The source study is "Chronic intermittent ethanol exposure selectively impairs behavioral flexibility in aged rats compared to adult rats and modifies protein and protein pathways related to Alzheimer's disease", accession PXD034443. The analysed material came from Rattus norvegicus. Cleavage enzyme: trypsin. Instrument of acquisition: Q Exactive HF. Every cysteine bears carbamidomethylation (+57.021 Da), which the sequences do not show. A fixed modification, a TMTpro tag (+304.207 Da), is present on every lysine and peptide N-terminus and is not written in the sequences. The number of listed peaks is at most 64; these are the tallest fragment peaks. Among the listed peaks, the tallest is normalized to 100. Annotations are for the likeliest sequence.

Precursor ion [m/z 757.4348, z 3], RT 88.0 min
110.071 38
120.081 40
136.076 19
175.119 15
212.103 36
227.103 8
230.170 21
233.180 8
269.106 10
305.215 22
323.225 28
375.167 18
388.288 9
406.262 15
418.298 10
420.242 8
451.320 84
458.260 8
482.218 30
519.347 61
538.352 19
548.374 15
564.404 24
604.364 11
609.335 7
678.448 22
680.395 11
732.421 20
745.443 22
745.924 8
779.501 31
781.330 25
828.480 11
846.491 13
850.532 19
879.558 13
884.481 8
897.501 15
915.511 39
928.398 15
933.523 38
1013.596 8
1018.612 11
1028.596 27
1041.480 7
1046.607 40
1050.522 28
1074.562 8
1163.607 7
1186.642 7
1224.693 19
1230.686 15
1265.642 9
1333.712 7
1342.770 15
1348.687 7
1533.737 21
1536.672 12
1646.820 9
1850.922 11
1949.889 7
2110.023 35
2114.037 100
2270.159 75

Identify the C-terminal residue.
K, that is, lysine.

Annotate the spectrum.
136.076 (imm(Y)); 305.215 (cleaved tag); 375.167 (internal-PNY); 406.262 (b(1)); 451.320 (y(1)); 519.347 (b(2)); 564.404 (y(2)); 678.448 (y(3)); 745.443 (b(4)); 779.501 (y(4)); 828.480 (b(5)-H2O); 846.491 (b(5)); 850.532 (y(5)); 915.511 (b(6)-H2O); 933.523 (b(6)); 1013.596 (y(6)); 1018.612 (a(7)); 1028.596 (b(7)-H2O); 1046.607 (b(7)); 1224.693 (y(8))

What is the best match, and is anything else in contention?
TLPETSLPNYATNLK (0.99)